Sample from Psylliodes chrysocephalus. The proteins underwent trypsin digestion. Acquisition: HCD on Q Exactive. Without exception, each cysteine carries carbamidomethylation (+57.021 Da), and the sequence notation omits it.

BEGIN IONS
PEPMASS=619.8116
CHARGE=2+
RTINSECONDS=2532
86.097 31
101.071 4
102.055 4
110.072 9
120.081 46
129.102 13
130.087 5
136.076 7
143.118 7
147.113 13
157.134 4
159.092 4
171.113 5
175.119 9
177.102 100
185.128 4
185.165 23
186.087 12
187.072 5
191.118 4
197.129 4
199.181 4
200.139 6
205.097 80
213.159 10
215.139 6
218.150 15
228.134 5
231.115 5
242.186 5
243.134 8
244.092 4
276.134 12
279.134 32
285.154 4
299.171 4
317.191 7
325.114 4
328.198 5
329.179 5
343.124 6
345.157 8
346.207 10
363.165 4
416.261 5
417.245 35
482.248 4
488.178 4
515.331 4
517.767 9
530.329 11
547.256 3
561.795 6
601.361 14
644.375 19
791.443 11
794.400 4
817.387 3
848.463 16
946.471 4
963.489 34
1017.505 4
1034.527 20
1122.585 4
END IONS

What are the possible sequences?
GFAN[Deamidated]GFNIAQAK
Chance of being right: 99%
Runners-up: none found

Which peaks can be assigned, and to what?
ion	m/z
immonium L/I	86.097
immonium Q	101.071
immonium F	120.081
y1-H2O	129.102
y1-NH3	130.087
y1	147.113
int IA-CO	157.134
a2	177.102
int IA	185.128
int AN[Deamidated]	187.072
y2-H2O	200.139
b2	205.097
y2	218.150
int NI	228.134
int AN[Deamidated]G	244.092
b3	276.134
int NIA	299.171
y3-H2O	328.198
y3-NH3	329.179
y3	346.207
y4	417.245
y9²⁺	482.248
y10²⁺	517.767
y5	530.329
y6	644.375
y7	791.443
y8	848.463
y9-NH3	946.471
y9	963.489
y10-NH3	1017.505
y10	1034.527

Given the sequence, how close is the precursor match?
theoretical_mz=619.8118; error=-0.4 ppm.

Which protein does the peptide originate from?
Maternal protein exuperantia (PSYICH_LOCUS9184, A0A9P0GGP8), residues 163 to 174.